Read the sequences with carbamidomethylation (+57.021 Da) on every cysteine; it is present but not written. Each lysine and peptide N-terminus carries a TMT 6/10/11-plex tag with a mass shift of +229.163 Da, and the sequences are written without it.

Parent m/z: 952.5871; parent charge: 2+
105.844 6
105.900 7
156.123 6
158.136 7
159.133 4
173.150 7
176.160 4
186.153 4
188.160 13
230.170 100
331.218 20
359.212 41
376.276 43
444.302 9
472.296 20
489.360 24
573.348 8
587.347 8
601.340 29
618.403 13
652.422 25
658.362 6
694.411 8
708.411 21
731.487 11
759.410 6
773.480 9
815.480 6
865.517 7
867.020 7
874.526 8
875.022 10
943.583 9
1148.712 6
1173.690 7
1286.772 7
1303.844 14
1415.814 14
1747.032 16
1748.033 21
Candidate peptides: {"ELEGTGKLEIK": "99%"}
Calculated monoisotopic mass: 1903.1599 Da
Intensity explained: 75%
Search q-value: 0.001
Source protein: Titin (Ttn, A2ASS6)
Protein positions: 23290-23300
Species: Mus musculus
Neutral mass: 1903.160 Da
Residues the ladder does not order: G6-K7
Labelled peaks:
230.170,tag ion
331.218,a1+
359.212,b1+
376.276,y1+
444.302,a2+
472.296,b2+
489.360,y2+
573.348,a3+
587.347,b7++
601.340,b3+
618.403,y3+
652.422,y8++
658.362,b4+
708.411,b9++
731.487,y4+
759.410,b5+
773.480,y10++
943.583,p-H2O++
1173.690,b7+
1286.772,b8+
1303.844,y8+
1415.814,b9+

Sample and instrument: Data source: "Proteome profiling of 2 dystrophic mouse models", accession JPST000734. Origin (species): Mus musculus. Recorded for this sample: strain: C57BL/6 background; material: tibialis anterior muscle; health: mixed: healthy and Duchenne muscular dystrophy models; multiplexed genotypes: wild type, mdx, mdx52 (3 mice each); fraction: IEF fraction 67. Protease: trypsin. Precursors were fragmented using HCD; instrument: Q Exactive.